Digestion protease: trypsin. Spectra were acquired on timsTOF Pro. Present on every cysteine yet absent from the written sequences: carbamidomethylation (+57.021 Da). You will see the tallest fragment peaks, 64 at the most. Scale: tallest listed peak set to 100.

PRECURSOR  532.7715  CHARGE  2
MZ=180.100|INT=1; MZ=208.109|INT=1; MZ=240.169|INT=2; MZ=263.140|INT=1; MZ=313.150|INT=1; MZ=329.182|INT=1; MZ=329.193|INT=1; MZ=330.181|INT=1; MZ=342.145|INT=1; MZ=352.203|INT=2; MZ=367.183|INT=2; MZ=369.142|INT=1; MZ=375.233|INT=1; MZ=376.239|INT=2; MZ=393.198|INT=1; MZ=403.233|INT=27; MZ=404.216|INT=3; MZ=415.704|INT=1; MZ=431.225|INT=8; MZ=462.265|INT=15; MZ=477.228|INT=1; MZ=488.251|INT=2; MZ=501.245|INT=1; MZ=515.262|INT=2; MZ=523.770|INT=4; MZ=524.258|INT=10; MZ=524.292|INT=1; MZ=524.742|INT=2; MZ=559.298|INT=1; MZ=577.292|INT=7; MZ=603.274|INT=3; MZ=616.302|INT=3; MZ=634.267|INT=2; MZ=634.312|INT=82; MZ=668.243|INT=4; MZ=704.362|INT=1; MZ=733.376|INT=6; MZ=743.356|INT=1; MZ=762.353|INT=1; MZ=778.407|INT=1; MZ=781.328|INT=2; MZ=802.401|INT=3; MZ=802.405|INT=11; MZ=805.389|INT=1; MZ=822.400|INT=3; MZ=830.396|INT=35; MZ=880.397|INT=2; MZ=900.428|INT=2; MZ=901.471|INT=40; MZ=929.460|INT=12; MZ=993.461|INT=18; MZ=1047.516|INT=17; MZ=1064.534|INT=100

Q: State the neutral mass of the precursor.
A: M = (m/z − 1.00728) × 2 = 1063.528 Da.

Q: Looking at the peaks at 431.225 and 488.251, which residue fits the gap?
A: The peaks are 57.026 apart, matching glycine (G) with residue mass 57.021.

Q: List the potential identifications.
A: YVS(-h2o)VGDSVTR - high

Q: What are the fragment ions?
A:
263.140,b2
375.233,y3
403.233,a4
431.225,b4
462.265,y4
488.251,b5
523.770,precursor-H2O++
524.258,precursor-NH3++
577.292,y5
603.274,b6
616.302,y6-H2O
634.312,y6
733.376,y7
802.405,y8
901.471,y9
1064.534,precursor

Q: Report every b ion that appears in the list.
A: b2, b4, b5 and b6.

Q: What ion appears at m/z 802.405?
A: m/z 802.405 is y8: the last 8 residues (SVGDSVTR), charge 1+.

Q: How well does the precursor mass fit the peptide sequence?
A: Error -1.3 ppm vs. calculated m/z 532.7722.

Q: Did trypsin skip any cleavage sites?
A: There are none.